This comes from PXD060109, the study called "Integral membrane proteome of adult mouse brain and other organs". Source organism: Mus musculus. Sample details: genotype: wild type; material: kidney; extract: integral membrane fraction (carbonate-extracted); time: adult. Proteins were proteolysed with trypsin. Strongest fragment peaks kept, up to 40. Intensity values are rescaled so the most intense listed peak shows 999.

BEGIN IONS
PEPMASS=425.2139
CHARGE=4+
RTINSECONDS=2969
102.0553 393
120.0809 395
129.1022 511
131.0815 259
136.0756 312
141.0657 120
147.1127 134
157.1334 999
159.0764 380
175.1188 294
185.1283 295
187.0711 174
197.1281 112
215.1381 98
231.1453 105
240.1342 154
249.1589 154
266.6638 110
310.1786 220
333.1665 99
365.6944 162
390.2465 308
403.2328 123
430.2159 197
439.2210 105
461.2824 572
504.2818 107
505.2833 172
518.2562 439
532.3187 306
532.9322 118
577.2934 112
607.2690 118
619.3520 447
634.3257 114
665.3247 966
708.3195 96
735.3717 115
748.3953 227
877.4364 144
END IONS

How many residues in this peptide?
Residue count: 15.

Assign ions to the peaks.
y(1) = 175.1188; y(3) = 390.2465; y(4) = 461.2824; y(4)^2 = 231.1453; y(5) = 532.3187; y(5)^2 = 266.6638; y(6) = 619.3520; y(6)^2 = 310.1786; y(7) = 748.3953; y(8) = 877.4364; y(8)^2 = 439.2210; y(10)^2 = 577.2934; y(14)^3 = 532.9322; b(2) = 159.0764; b(6) = 708.3195; y(7)-18^2 = 365.6944; y(8)-18^2 = 430.2159; b(2)-18 = 141.0657; a(2) = 131.0815; int GE = 187.0711; E immonium = 102.0553; Y immonium = 136.0756

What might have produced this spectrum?
  TGEEKYIEESAASKR (99%)

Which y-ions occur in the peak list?
y1, y3, y4, y5, y6, y7, y8, y10 and y14.

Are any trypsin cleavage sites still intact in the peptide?
Number missed: 2, directly after K5 and K14.